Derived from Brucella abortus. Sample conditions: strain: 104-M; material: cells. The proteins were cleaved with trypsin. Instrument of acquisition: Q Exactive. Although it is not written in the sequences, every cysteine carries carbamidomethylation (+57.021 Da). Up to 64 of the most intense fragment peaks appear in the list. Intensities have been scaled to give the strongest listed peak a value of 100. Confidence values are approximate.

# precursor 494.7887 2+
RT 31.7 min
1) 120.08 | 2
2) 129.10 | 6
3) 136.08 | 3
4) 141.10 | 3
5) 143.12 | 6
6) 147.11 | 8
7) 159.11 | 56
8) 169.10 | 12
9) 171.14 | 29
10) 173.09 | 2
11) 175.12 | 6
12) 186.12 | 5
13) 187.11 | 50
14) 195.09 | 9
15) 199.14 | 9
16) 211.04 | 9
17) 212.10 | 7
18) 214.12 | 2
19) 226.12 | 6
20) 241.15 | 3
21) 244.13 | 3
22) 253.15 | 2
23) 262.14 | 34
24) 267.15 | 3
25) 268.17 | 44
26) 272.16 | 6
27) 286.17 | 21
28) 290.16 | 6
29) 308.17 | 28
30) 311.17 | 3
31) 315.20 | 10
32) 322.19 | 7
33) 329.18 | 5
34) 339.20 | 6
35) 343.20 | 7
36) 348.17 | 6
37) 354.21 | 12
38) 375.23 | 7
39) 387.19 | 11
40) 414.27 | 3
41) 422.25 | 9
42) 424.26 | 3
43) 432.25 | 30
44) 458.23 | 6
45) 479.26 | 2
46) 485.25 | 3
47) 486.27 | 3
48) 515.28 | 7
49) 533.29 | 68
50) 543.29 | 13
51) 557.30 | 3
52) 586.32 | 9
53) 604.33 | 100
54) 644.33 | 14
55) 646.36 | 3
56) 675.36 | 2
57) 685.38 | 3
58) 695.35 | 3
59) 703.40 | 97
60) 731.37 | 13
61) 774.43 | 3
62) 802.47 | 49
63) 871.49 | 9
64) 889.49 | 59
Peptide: VSVVATGIDK, 0.99
Formula: C43H77N11O15
Monoisotopic mass: 987.5601 Da
Matched intensity: 74%
Bond coverage: 9 of 9
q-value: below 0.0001
Protein match: Cell division protein FtsZ (ftsZ, Q57C84)
Location: 312-321
Organism: Brucella abortus
Measured neutral mass: 987.563 Da
Order taken from the database: none
Labelled peaks:
y1 147.11
y2 262.14
y3 375.23
y4 432.25
y5 533.29
y5(2+) 267.15
y6 604.33
y7 703.40
y8 802.47
y9 889.49
b2 187.11
b3 286.17
y1-H2O 129.10
y2-H2O 244.13
y5-H2O 515.28
y6-H2O 586.32
y7-H2O 685.38
y7-H2O(2+) 343.20
y9-H2O 871.49
b2-H2O 169.10
b3-H2O 268.17
a2 159.11
parent-NH3(2+) 486.27
internal AT 173.09
internal VV 199.14
internal VAT 272.16
internal VATG 329.18
internal TGID 387.19